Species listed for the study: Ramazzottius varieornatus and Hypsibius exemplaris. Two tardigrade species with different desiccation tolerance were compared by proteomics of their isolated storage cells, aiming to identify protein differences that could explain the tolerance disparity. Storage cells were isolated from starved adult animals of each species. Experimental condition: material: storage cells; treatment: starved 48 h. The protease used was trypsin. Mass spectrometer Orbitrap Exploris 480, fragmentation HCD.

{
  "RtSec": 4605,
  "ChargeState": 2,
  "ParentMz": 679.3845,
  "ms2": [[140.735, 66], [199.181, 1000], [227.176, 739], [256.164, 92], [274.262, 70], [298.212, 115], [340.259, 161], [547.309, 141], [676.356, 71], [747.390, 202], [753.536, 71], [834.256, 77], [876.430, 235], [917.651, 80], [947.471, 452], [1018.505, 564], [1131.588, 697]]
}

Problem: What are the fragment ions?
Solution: 547.31: y(5); 676.36: y(6) +E; 747.39: y(7) +A; 876.43: y(8) +E; 947.47: y(9) +A; 1018.51: y(10) +A; 1131.59: y(11) +L; 227.18: b(2) +II; 340.26: b(3) +L; 199.18: a(2); 256.16: internal LAA; 298.21: internal ILA

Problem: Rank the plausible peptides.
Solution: IILAAEAEAESIK - 0.99

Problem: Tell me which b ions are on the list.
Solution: b2 and b3.